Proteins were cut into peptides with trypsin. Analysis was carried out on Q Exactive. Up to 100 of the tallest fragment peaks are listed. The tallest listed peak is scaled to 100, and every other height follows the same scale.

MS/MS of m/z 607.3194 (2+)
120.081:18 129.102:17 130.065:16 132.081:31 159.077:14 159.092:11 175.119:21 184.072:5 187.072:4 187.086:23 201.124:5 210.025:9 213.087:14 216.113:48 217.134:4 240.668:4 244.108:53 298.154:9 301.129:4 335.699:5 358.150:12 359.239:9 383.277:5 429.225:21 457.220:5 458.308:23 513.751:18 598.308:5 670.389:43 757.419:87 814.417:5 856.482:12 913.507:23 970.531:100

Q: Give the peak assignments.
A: [(159.092, "imm. W"), (175.119, "y1"), (213.087, "internal PD"), (216.113, "a2"), (244.108, "b2"), (301.129, "b3"), (335.699, "y6^2"), (358.150, "b4"), (359.239, "y3"), (429.225, "a5"), (457.220, "b5"), (458.308, "y4"), (598.308, "parent-H2O^2"), (670.389, "y6"), (757.419, "y7"), (856.482, "y8"), (913.507, "y9"), (970.531, "y10")]

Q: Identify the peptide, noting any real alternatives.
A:
  GWGGVSPDVALR (99%)

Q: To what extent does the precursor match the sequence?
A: Since the calculated m/z is 607.3198, the error works out to -0.7 ppm.

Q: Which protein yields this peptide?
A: Translation initiation factor IF-2 (BN1205_047050, A0A0F7UUS5), residues 40 to 51 (not unique: other genes encoding it, 1).